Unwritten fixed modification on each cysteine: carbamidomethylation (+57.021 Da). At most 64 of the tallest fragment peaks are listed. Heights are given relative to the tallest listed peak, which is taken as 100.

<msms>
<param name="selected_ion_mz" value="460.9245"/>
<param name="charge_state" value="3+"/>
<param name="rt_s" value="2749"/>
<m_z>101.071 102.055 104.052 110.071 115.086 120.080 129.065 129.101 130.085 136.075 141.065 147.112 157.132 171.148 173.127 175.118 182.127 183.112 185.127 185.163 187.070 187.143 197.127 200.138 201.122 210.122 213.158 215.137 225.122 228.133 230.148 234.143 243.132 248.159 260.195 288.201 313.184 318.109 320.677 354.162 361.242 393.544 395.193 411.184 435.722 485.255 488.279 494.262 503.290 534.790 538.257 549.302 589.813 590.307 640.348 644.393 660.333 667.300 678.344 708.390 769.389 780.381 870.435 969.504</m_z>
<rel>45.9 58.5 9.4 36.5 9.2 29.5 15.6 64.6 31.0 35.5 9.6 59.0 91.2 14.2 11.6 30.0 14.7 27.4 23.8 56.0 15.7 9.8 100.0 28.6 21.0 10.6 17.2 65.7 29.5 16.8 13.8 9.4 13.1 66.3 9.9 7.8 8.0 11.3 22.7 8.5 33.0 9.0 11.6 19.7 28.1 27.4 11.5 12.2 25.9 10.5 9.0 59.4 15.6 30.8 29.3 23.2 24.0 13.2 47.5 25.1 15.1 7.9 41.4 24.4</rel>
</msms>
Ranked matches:
* ALQVVTEHSQLR (prob. 0.99)
Modifications: none
Elemental formula: C59H101N19O19
Mass error: -0.3 ppm
Backbone bonds with an ion: 9 of 11
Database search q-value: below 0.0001
Source protein: GCN1 activator of EIF2AK4 (GCN1, A0A671VTA2)
Residues: 995-1006
Protein's organism: Sparus aurata
Observed mass: 1379.752 Da
Fragment matches: 101.071 = imm. Q, 102.055 = imm. E, 110.071 = imm. H, 157.132 = a2+, 175.118 = y1+, 185.127 = b2+, 288.201 = y2+, 313.184 = b3+, 320.677 = y5++, 435.722 = y7++, 485.255 = y8++, 503.290 = y4+, 534.790 = y9++, 589.813 = y10-H2O++, 590.307 = y10-NH3++, 640.348 = y5+, 769.389 = y6+, 870.435 = y7+, 969.504 = y8+

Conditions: The sample derives from Sparus aurata. Recorded for this sample: material: skin mucus; treatment: repeated net-handling. The protease here was trypsin. Recorded on Q Exactive.